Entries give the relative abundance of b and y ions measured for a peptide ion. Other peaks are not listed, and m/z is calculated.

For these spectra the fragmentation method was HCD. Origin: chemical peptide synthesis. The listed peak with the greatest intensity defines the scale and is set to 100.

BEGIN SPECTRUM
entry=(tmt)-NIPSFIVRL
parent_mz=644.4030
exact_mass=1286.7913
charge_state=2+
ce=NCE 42
m/z	Intensity	annotation
132.102	2	y(1)
288.203	7	y(2)
344.213	100	b(1)
387.271	6	y(3)
457.297	49	b(2)
500.355	3	y(4)
578.856	4	b(8)^2
641.382	28	b(4)
647.424	3	y(5)
734.456	3	y(6)
788.450	40	b(5)
831.509	43	y(7)
901.534	14	b(6)
944.593	8	y(8)
1000.603	5	b(7)
END SPECTRUM

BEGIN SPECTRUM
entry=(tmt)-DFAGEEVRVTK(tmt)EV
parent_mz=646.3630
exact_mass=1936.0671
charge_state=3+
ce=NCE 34
m/z	Intensity	annotation
345.197	37	b(1)
480.806	18	y(6)^2
492.266	13	b(2)
530.340	100	y(7)^2
563.303	17	b(3)
567.293	15	b(8)^2
594.861	19	y(8)^2
604.387	11	y(3)
620.324	13	b(4)
687.893	4	y(10)^2
705.434	28	y(4)
723.412	10	y(11)^2
749.367	36	b(5)
796.946	30	y(12)^2
804.503	21	y(5)
878.409	49	b(6)
977.478	5	b(7)
END SPECTRUM

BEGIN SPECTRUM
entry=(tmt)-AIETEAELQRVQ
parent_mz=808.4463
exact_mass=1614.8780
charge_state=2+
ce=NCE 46
m/z	Intensity	annotation
147.076	4	y(1)
301.207	100	b(1)
402.246	11	y(3)
414.291	44	b(2)
530.305	9	y(4)
543.334	53	b(3)
643.389	23	y(5)
644.382	41	b(4)
772.431	6	y(6)
773.424	80	b(5)
843.468	18	y(7)
844.461	48	b(6)
972.511	5	y(8)
973.504	37	b(7)
1073.559	8	y(9)
1086.588	4	b(8)
1202.601	5	y(10)
1214.647	2	b(9)
1315.685	3	y(11)
END SPECTRUM

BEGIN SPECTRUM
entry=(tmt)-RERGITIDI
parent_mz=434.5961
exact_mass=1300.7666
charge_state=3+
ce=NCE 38
m/z	Intensity	annotation
132.102	70	y(1)
193.639	4	b(1)^2
247.129	40	y(2)
258.161	4	b(2)^2
336.211	15	b(3)^2
364.722	26	b(4)^2
386.271	9	b(1)
421.264	23	b(5)^2
471.788	70	b(6)^2
528.330	36	b(7)^2
585.843	100	b(8)^2
END SPECTRUM

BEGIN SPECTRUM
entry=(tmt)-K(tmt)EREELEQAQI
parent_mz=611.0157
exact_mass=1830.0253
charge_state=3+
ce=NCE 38
m/z	Intensity	annotation
132.102	13	y(1)
260.160	4	y(2)
358.739	2	b(2)^2
436.790	3	b(3)^2
565.832	16	b(5)^2
587.428	1	b(1)
622.374	11	b(6)^2
686.895	77	b(7)^2
716.471	1	b(2)
750.925	100	b(8)^2
786.443	34	b(9)^2
850.473	10	b(10)^2
1372.784	1	b(7)
END SPECTRUM